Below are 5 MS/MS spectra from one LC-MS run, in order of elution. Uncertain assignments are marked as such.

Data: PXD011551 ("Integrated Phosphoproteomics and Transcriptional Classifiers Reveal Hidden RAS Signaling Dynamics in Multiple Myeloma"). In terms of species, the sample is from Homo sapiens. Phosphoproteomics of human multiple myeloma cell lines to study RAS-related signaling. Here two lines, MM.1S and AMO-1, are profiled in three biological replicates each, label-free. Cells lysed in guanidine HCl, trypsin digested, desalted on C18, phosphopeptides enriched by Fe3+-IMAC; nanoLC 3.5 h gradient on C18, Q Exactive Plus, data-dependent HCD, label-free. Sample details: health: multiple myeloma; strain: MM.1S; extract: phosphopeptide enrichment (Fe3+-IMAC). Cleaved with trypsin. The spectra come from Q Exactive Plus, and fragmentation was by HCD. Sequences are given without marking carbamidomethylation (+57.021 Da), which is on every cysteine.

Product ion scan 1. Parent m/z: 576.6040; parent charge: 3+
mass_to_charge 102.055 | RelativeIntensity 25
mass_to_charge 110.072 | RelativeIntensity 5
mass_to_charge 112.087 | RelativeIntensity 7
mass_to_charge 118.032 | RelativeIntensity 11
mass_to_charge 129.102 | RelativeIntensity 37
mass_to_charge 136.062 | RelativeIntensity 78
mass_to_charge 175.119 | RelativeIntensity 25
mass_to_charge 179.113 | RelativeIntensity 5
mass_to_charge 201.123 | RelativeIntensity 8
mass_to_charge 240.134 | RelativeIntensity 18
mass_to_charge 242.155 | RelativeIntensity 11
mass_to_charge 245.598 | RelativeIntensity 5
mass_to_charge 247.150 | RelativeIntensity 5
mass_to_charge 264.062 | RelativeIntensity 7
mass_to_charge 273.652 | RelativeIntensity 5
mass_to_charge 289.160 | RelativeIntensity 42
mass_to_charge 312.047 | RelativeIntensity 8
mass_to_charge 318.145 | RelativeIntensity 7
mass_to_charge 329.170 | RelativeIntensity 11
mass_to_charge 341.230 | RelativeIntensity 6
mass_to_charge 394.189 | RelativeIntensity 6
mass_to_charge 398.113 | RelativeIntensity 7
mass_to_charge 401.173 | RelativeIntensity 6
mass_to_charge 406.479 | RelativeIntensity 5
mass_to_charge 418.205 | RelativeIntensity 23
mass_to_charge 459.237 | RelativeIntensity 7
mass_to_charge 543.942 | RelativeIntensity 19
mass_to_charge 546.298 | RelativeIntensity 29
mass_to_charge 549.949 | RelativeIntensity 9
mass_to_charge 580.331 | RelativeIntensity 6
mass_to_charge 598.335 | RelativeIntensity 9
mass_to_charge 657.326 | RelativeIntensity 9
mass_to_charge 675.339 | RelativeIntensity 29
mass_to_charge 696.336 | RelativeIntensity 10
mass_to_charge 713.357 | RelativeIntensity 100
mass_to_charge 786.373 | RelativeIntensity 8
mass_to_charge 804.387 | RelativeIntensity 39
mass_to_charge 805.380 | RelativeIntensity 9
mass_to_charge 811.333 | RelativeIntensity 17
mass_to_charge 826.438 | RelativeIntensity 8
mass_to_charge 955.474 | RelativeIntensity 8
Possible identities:
#1 RLAS(ph)TSDIEEKENR	50%
#2 RLASTS(ph)DIEEKENR	30%
#3 RLAST(ph)SDIEEKENR	15%
The doubt is over which residue is modified.
Organism: Homo sapiens
Assignments for the leading candidate:
102.06 imm. E
112.09 imm. R-NH3
175.12 y1+
273.65 y4++
289.16 y2+
329.17 y5-H2O++
341.23 b3+
401.17 y3-NH3+
418.21 y3+
459.24 y7++
543.94 p-H3PO4+++
546.30 y4+
598.34 b6-H3PO4+
657.33 y5-H2O+
675.34 y5+
713.36 b7-H3PO4+
786.37 y6-H2O+
804.39 y6+
811.33 b7+
826.44 b8-H3PO4+
955.47 b9-H3PO4+

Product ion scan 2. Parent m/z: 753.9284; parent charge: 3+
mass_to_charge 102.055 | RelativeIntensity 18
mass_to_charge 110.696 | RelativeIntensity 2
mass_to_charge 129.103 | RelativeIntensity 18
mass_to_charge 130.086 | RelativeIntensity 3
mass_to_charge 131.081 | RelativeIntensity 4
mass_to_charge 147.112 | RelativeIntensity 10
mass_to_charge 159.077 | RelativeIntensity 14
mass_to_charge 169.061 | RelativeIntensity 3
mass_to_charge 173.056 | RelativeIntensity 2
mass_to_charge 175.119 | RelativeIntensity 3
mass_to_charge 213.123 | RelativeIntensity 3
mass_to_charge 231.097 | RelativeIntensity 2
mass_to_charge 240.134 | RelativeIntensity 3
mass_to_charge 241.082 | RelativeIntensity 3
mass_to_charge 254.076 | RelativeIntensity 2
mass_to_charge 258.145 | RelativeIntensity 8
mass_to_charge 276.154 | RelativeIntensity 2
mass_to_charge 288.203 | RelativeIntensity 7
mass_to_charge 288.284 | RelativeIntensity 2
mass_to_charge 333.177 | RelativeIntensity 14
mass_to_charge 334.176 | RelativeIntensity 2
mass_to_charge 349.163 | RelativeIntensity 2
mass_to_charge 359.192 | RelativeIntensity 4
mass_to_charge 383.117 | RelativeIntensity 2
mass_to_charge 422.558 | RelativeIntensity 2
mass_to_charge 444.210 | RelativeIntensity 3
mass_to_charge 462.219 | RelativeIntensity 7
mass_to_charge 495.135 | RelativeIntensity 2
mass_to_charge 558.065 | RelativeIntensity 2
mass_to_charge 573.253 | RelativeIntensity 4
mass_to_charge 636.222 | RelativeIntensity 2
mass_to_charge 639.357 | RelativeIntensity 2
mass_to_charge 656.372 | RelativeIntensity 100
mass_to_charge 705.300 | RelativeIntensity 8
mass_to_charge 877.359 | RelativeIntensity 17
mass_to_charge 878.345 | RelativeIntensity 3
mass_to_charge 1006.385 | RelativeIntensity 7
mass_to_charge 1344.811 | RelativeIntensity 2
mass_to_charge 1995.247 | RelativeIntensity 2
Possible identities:
#1 TGVTS(ph)TSDS(ph)EEEGDDQEGEK	20%
#2 TGVTSTS(ph)DS(ph)EEEGDDQEGEK	20%
#3 TGVTS(ph)TS(ph)DSEEEGDDQEGEK	20%
#4 TGVTST(ph)SDS(ph)EEEGDDQEGEK	15%
The doubt is over which residue is modified.
Assignments for the leading candidate:
102.06 imm. E
129.10 y1-H2O+
130.09 y1-NH3+
131.08 a2+
147.11 y1+
159.08 b2+
240.13 b3-H2O+
258.15 b3+
276.15 y2+
333.18 y3+
359.19 b4+
444.21 y4-H2O+
462.22 y4+
573.25 y5-NH3+
705.30 y6+
877.36 y8+
1006.39 y9+

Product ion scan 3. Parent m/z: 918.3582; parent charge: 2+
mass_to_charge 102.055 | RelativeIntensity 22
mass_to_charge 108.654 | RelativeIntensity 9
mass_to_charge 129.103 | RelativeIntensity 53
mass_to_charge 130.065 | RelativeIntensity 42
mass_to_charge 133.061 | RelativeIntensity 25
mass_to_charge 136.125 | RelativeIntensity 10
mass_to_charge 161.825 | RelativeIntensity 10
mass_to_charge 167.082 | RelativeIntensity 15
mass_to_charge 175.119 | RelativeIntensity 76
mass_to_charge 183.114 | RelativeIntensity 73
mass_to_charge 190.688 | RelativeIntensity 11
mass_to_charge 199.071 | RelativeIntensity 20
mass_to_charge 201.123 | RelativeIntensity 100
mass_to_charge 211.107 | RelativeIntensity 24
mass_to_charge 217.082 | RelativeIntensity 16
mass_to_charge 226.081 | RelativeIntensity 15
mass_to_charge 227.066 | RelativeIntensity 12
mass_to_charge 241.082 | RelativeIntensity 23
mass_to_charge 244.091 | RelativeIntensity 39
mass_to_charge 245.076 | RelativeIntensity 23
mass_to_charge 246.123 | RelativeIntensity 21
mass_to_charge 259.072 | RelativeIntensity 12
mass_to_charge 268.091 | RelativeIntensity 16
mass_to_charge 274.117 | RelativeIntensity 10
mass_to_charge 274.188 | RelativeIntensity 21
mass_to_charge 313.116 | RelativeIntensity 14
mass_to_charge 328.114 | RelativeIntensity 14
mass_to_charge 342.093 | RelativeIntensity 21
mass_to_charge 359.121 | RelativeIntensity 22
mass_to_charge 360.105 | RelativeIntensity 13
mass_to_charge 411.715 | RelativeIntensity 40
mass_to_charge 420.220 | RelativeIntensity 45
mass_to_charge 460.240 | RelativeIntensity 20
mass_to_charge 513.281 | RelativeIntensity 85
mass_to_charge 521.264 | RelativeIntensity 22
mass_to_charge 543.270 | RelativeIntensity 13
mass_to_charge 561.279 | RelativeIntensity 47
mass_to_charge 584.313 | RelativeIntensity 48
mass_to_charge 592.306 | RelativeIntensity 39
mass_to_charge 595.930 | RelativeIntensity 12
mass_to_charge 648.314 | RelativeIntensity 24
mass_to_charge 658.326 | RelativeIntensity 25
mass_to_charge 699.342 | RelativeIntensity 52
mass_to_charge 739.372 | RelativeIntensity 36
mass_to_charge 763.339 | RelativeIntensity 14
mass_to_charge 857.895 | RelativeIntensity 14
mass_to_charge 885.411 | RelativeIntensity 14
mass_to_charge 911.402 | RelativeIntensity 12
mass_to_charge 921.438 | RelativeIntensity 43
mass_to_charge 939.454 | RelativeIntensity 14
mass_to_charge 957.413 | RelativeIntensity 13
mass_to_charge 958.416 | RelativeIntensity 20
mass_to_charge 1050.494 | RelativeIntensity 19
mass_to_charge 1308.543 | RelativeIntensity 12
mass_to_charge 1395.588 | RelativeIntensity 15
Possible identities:
#1 SWS(ph)SEEESNQATGTSR	45%
#2 S(ph)WSSEEESNQATGTSR	35%
#3 SWSS(ph)EEESNQATGTSR	20%
The doubt is over which residue is modified.
Organism: Homo sapiens
Assignments for the leading candidate:
102.06 imm. E
175.12 y1+
246.12 a2+
274.12 b2+
420.22 y4+
521.26 y5+
592.31 y6+
921.44 y9+
1050.49 y10+
1308.54 y12+
1395.59 y13+

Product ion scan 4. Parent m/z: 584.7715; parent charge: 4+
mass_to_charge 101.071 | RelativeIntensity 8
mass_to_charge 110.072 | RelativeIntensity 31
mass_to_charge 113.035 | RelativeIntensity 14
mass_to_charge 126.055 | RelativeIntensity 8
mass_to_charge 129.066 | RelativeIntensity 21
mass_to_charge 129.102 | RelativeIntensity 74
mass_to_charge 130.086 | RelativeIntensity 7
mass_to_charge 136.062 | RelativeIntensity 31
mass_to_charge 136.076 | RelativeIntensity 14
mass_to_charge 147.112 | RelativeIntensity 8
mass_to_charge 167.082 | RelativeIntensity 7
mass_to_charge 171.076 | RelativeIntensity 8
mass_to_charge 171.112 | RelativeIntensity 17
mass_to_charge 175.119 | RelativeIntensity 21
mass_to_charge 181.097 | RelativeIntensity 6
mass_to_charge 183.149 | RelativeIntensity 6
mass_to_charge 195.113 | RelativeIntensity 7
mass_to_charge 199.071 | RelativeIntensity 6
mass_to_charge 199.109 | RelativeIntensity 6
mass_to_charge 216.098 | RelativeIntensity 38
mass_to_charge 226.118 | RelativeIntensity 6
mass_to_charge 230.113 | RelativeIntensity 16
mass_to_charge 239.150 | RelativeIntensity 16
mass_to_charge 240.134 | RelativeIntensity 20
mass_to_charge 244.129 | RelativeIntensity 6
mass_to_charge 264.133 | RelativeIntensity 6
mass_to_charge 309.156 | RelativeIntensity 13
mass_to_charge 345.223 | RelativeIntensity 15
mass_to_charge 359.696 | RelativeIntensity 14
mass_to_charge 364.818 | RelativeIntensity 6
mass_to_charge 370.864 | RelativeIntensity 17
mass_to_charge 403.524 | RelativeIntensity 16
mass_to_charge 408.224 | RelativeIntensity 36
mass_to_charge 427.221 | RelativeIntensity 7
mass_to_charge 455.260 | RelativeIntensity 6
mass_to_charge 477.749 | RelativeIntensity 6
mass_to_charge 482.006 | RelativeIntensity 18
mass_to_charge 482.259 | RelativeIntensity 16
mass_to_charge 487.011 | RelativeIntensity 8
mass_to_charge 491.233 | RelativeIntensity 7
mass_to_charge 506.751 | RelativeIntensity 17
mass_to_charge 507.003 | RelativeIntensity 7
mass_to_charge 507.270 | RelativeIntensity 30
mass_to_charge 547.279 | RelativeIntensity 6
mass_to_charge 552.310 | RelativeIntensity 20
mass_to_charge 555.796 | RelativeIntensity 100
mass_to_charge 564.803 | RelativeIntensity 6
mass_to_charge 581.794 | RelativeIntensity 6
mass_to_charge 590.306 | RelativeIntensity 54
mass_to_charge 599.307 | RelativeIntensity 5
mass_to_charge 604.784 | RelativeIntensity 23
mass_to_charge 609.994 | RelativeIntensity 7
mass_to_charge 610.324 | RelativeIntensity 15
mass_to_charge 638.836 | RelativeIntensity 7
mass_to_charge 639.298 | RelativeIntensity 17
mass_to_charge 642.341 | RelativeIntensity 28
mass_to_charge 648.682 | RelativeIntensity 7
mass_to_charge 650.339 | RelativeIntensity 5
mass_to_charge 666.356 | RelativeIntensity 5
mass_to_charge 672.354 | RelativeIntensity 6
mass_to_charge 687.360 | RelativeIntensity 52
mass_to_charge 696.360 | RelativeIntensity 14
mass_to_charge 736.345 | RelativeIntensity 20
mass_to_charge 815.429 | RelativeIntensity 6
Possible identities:
#1 TNPPTQKPPS(ph)PPMS(ph)GRGTLGR	40%
#2 TNPPT(ph)QKPPSPPMS(ph)GRGTLGR	20%
#3 TNPPTQKPPS(ph)PPMSGRGT(ph)LGR	20%
#4 TNPPT(ph)QKPPSPPMSGRGT(ph)LGR	10%
The doubt is over which residue is modified.
Organism: Homo sapiens
Assignments for the leading candidate:
101.07 imm. Q
175.12 y1+
199.07 b2-NH3+
216.10 b2+
309.16 int(NPP)
345.22 y3+
403.52 y11+++
455.26 int(PTQK)
507.27 y10-H3PO4++
552.31 int(PPTQK)
555.80 y11-H3PO4++
604.78 y11++
736.35 y14-H3PO4++

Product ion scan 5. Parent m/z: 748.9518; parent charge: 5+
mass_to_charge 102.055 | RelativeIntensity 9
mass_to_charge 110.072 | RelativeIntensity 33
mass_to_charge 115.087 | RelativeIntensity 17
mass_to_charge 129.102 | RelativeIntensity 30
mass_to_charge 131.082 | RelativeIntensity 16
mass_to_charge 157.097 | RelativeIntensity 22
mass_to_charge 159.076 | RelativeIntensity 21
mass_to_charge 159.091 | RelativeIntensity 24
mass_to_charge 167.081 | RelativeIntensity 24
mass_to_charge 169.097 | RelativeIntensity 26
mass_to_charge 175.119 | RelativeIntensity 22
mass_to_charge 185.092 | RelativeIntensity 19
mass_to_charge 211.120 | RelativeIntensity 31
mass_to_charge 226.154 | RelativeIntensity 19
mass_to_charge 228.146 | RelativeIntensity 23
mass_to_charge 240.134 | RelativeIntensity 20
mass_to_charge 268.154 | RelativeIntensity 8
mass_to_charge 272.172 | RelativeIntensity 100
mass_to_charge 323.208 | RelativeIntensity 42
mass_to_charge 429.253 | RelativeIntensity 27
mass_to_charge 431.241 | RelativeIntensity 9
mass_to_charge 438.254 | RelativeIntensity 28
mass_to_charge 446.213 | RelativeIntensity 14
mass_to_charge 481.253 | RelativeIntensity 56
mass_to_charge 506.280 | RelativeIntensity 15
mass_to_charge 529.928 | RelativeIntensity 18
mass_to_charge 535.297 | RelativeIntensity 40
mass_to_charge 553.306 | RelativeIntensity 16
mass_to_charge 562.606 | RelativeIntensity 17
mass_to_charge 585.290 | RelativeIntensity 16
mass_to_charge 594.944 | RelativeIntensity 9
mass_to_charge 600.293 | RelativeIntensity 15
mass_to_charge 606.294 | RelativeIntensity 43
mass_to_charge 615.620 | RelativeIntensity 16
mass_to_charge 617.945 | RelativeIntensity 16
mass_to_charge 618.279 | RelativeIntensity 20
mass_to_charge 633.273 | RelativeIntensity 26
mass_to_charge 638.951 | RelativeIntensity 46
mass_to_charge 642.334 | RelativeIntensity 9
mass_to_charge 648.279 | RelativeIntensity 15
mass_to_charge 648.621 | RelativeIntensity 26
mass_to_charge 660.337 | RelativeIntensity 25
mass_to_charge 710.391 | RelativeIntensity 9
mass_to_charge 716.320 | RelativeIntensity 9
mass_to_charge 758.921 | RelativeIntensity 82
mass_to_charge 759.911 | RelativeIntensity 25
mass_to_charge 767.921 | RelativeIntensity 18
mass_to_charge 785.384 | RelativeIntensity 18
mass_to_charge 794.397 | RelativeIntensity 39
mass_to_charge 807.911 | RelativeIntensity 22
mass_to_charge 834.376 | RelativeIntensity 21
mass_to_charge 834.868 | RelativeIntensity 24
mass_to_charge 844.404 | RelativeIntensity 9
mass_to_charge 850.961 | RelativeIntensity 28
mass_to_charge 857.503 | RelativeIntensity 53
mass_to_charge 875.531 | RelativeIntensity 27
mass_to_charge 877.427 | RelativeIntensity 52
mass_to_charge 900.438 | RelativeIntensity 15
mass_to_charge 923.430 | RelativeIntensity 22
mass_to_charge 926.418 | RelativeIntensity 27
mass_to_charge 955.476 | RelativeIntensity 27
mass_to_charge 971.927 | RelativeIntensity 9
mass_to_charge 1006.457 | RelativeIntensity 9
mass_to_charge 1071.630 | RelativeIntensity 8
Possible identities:
#1 ARPSS(ph)PSTSWHRPASPCPSPGPGHTLPPKPPS(ph)PR	60%
#2 ARPS(ph)SPSTSWHRPASPCPSPGPGHTLPPKPPS(ph)PR	20%
#3 ARPSSPSTSWHRPAS(ph)PCPSPGPGHTLPPKPPS(ph)PR	5%
The doubt is over which residue is modified.
Organism: Homo sapiens
Assignments for the leading candidate:
110.07 imm. H
131.08 int(AS-CO)
157.10 int(PS-CO)
159.08 int(AS)
159.09 imm. W
167.08 int(PS-H2O)
169.10 int(PA)
175.12 y1+
185.09 int(PS)
211.12 b2-NH3+
226.15 int(PK)
228.15 b2+
268.15 y5-H3PO4++
272.17 y2+
323.21 int(PPK)
429.25 y8-H3PO4++
446.21 int(PGPGH)
481.25 b5-H3PO4+
535.30 y5-H3PO4+
594.94 b16+++
633.27 y5+
648.28 b17+++
710.39 y14-H3PO4++
758.92 y15-H3PO4++
794.40 b15-H3PO4++
807.91 y15++
834.38 b15-H2O++
834.87 b15-NH3++
850.96 y17-H3PO4++
857.50 y8-H3PO4+
955.48 y8+
971.93 b17++
1071.63 y10-H3PO4+